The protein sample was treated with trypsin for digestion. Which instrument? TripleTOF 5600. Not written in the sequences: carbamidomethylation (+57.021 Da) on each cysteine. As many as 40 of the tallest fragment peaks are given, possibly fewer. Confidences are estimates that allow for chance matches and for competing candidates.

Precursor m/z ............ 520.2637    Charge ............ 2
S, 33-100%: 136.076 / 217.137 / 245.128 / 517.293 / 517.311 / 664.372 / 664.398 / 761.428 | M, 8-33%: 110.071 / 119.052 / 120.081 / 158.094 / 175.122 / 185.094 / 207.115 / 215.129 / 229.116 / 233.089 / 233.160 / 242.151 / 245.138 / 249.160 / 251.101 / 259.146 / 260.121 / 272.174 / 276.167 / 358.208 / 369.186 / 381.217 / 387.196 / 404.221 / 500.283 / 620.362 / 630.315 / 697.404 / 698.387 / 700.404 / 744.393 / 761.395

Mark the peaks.
y(1)+ +R 175.12, y(2)+ +T 276.17, y(3)+ +Q 404.22, y(4)+ +L 517.31, y(5)+ +F 664.37, y(6)+ +P 761.43, y(6)++ 381.22, y(1)-NH3+ 158.09, y(3)-NH3+ 387.20, y(4)-NH3+ 500.28, y(6)-NH3+ 744.39, a(2)+ 251.10, int(LQ) 242.15, int(PF) 245.13, immonium F 120.08, immonium Y 136.08

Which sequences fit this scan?
YDPFLQTR
Conf.: 0.99

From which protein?
Elongator complex protein 3 (Elp3, Q9CZX0), residues 142 to 149.